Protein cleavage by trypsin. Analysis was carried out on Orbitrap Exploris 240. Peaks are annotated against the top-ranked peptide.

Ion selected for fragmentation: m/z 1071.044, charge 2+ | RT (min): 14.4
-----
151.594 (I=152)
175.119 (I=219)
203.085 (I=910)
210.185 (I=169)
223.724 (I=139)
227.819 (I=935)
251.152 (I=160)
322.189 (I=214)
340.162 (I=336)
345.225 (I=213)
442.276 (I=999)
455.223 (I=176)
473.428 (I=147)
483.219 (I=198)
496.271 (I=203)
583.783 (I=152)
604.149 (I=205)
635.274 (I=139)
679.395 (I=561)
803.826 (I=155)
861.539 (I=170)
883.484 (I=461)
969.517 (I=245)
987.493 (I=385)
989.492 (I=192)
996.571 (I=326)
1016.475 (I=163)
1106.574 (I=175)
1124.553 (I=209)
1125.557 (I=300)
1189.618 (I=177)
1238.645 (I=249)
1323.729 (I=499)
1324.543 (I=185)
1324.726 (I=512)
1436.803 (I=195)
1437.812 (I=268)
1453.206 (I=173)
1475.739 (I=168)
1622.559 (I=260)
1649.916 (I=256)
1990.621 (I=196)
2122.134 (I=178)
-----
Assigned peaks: 679.395 y5, 1324.726 y11 13C, 1323.729 y11, 883.484 y7, 340.162 int. PNQ, 996.571 y8, 1437.812 y12 13C, 175.119 y1, 322.189 y2, 1436.803 y12
Putative IDs:
1) SDYPNQINNVLGFPFIFR, probability 0.90
Modified residues: none
Calculated mass: 2140.0742 Da
Intensity explained: 29%
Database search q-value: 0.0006
Precursor neutral mass: 2140.073 Da